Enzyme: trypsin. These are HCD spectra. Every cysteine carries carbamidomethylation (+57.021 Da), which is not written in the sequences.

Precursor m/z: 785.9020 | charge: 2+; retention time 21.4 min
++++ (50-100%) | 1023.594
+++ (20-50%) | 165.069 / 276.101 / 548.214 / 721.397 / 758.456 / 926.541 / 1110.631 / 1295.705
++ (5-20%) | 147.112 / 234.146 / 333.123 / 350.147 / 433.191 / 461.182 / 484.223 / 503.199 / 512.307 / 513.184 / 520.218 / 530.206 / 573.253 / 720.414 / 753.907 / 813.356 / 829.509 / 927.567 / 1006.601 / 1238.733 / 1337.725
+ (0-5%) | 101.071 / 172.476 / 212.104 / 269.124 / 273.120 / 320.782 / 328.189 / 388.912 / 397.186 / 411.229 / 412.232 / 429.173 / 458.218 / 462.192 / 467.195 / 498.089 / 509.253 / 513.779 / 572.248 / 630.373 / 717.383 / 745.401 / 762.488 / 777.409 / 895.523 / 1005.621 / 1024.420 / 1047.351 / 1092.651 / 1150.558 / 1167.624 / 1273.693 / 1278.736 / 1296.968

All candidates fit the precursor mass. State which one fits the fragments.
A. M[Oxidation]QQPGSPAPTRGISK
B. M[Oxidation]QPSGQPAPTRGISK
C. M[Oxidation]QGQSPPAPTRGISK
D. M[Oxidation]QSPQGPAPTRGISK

C, sequence M[Oxidation]QGQSPPAPTRGISK. Number of matched b and y ions: 7 for A, 7 for B, 12 for C and 7 for D.

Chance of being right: 99%
Annotation: 101.071: Imm-Q, 147.112: y1, 212.104: b2-CH4SO, 234.146: y2, 269.124: b3-CH4SO, 273.120: internal GQS, 276.101: b2, 333.123: b3, 397.186: b4-CH4SO, 412.232: internal PTRG, 461.182: b4, 520.218: a5, 530.206: b5-H2O, 548.214: b5, 753.907: parent-CH4SO++, 758.456: y7, 813.356: b8, 926.541: y9, 1023.594: y10, 1110.631: y11, 1295.705: y13